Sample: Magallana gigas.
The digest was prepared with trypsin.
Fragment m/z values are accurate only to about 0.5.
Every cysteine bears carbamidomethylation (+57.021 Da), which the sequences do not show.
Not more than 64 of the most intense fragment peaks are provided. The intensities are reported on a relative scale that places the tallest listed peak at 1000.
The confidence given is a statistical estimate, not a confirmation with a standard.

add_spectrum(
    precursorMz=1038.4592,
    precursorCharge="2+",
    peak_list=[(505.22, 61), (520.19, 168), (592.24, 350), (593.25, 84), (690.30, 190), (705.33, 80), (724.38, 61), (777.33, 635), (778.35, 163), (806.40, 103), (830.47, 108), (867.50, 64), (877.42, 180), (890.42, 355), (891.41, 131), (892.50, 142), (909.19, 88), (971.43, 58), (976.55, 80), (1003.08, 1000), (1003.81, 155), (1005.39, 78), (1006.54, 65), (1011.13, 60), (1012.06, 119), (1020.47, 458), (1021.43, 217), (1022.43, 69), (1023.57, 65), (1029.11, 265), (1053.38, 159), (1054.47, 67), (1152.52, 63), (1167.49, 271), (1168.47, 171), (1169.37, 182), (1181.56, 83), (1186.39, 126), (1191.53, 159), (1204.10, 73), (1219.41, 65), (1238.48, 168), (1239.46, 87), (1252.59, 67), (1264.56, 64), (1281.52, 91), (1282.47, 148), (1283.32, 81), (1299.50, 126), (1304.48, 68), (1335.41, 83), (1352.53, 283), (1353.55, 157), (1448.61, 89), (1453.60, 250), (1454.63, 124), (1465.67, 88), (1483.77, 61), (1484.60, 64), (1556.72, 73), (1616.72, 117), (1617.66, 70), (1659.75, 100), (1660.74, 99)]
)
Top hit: GTDADYTNANYISGLDEEK
Conf.: almost certain
Mods: none
Precursor error: +3.4 ppm
Backbone bonds with an ion: 10 of 18
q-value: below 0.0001
Peaks accounted for:
| m/z | ion |
|---|---|
| 777.33 | y7 |
| 890.42 | y8 |
| 1352.53 | y12 |
| 1167.49 | y10 |
| 1453.60 | y13 |
| 690.30 | y6 |
| 1169.37 | b11-NH3 |
| 1168.47 | y10 13C |
| 520.19 | y4 |
| 1238.48 | y11 |
| 778.35 | y7 13C |
| 1053.38 | y9 |
| 1353.55 | y12 13C |
| 1282.47 | b12-NH3 |
| 891.41 | y8 13C |
| 1186.39 | b11 |
| 1299.50 | b12 |
| 1454.63 | y13 13C |
| 1616.72 | y14 |
| 1281.52 | b12-H2O |
| 909.19 | b9 |
| 1239.46 | y11 13C |
| 1283.32 | b12-NH3 13C |
| 1005.39 | b10-H2O |
| 1556.72 | b15 |
| 1617.66 | y14 13C |
| 1054.47 | y9 13C |
| 724.38 | b7 |